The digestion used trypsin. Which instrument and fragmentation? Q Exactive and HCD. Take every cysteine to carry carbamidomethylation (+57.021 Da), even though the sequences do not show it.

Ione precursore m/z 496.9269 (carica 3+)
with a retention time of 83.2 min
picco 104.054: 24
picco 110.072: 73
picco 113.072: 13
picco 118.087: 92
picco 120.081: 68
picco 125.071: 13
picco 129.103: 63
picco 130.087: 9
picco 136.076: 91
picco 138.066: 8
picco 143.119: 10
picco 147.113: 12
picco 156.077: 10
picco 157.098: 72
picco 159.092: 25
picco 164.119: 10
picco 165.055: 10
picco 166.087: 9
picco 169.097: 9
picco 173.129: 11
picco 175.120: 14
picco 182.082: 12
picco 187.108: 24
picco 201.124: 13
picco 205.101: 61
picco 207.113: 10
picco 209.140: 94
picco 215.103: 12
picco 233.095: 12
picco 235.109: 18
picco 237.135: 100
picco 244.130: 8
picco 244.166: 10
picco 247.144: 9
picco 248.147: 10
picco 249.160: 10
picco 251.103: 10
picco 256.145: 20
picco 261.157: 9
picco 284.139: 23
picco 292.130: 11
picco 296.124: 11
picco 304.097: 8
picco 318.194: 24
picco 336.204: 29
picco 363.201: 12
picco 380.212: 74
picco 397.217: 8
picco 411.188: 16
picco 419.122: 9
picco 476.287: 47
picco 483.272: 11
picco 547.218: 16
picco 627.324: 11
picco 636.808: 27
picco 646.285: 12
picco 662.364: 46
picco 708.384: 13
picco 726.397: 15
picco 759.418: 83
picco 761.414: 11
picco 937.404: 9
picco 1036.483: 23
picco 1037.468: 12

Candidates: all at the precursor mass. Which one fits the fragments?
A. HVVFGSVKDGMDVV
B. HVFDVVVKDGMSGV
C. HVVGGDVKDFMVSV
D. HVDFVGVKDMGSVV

The peptide is HVVFGSVKDGMDVV (A). Totals of matched b and y ions: 7 for A, 2 for B, 3 for C and 3 for D.

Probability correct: 0.99
Assigned peaks: y1 (118.087); b2 (237.135); b3 (336.204); b4 (483.272); b6 (627.324); b7 (726.397); b12^2 (636.808); b3-H2O (318.194); b7-H2O (708.384); a2 (209.140); internal GSV (244.130); internal FGS (292.130); internal DGM (304.097); internal DGMD (419.122); immonium M (104.054); immonium H (110.072); immonium F (120.081)